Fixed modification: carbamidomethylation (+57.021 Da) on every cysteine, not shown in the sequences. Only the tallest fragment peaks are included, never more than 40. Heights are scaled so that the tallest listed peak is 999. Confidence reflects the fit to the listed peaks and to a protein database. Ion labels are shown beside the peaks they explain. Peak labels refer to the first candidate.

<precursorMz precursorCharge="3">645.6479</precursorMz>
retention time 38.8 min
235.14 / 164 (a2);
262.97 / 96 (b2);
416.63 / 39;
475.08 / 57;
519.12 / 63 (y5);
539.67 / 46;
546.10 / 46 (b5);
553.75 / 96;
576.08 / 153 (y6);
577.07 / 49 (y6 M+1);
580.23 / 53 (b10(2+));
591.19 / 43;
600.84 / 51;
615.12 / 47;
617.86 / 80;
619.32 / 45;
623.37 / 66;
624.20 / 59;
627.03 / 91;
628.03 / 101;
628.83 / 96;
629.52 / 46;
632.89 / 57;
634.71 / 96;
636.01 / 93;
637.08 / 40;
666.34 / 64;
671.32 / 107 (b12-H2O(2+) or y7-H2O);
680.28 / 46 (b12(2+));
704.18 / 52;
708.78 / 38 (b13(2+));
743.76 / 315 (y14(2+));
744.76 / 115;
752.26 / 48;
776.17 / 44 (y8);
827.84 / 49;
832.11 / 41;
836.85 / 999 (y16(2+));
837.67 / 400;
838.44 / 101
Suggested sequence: YVGEPM(+15.99)SHLESIGSSAVR (confidence 90%)
Mods: oxidation on M6; Calculated mass: 1933.9204 Da; Share of listed intensity explained: 51%; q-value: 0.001

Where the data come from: Protease: trypsin. Which fragmentation method? CID. Fragment masses are of low resolution, good to about 0.5 m/z.